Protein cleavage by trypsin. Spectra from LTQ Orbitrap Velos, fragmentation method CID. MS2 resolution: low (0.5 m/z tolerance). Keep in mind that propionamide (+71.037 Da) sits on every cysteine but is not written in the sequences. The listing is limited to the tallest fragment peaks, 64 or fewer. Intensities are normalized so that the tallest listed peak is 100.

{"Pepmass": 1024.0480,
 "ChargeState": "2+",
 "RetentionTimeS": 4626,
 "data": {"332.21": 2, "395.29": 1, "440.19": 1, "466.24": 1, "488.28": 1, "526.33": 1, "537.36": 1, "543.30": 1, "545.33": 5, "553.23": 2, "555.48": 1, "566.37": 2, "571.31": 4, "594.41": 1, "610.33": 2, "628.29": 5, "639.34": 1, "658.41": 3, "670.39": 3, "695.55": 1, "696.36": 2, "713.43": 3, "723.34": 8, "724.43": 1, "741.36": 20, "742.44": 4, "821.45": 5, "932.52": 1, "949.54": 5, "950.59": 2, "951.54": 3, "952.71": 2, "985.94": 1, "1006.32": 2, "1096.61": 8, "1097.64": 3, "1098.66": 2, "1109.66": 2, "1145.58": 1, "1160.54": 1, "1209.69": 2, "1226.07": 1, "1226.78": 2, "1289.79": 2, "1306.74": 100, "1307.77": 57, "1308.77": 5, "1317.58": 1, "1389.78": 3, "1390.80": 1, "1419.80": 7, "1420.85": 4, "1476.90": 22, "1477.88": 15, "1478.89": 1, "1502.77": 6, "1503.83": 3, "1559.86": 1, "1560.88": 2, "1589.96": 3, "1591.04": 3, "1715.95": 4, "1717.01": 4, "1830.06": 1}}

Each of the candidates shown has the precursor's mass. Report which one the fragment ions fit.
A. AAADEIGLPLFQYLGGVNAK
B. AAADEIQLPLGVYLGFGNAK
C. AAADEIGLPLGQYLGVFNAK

Selected: A, AAADEIGLPLFQYLGGVNAK.

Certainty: confident, 99%
Fragment annotation:
y12+: 1306.74
y12+ M+1: 1307.77
y14+: 1476.90
b8+: 741.36
y14+ M+1: 1477.88
y10+: 1096.61
b8-H2O+: 723.34
y13+: 1419.80
b14+: 1502.77
b7+: 628.29
y6+: 545.33
y9+: 949.54
y8+: 821.45
b17+: 1715.95
b17+ M+1: 1717.01
b6+: 571.31
y13+ M+1: 1420.85
b8+ M+1: 742.44
b14+ M+1: 1503.83
b10+: 951.54
y15+: 1589.96
y10+ M+1: 1097.64
y7+: 658.41
y15+ M+1: 1591.04
a8+: 713.43
b13+: 1389.78
b7-H2O+: 610.33
y9+ M+1: 950.59
y12-NH3+: 1289.79
b12+: 1226.78
y3+: 332.21
b10+ M+1: 952.71
b13+ M+1: 1390.80
b15+: 1559.86
y5+: 488.28
b5-H2O+: 440.19
b8-H2O+ M+1: 724.43